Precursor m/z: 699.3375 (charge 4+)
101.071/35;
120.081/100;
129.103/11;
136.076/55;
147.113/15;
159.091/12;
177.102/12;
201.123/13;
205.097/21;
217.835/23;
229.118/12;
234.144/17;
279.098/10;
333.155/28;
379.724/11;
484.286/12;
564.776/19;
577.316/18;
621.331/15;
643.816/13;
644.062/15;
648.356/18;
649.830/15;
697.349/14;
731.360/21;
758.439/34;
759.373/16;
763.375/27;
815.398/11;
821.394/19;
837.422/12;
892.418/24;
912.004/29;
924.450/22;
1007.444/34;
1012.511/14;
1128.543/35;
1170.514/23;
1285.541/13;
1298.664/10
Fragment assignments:
y1 +K: 147.11
y2 +S: 234.14
y4 +HL: 484.29
y7 +SEH: 837.42
y8 +S: 924.45
y10 +GF: 1128.54
y10 2+: 564.78
y12 +GL: 1298.66
y12 2+: 649.83
y13 2+ +Y: 731.36
y19 3+: 697.35
y21 3+ +AD: 759.37
y22 3+ +W: 821.39
b2 +FG: 205.10
b3 +Q: 333.16
y1-H2O: 129.10
a2: 177.10
int(TV): 201.12
Q immonium: 101.07
F immonium: 120.08
Y immonium: 136.08
W immonium: 159.09
Possible peptides:
1. FGQWADSRANTVYGLGFSSEHHLSK - 99%
Chemical formula: C125H180N36O38
Monoisotopic mass: 2793.3259 Da
Explained intensity: 60%
Bond coverage: 12 of 24
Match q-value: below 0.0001
Protein match: Homer protein homolog 1 (Homer1, Q9Z2Y3)
Protein's organism: Mus musculus
Measured neutral mass: 2793.321 Da
Stretches of unproven order: F1-G2, A5-D6, S7-V12, G14-L15, G16-F17, S19-H21, H22-L23

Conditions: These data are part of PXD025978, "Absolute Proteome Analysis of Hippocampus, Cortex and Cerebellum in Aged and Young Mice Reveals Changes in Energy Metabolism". Sample organism: Mus musculus. Conditions of this sample: strain: C57BL/10J; extract: SDS lysate, MED FASP LysC and trypsin digest. The proteins were cleaved with trypsin. The measurements used Q Exactive HF as the mass spectrometer and HCD for fragmentation.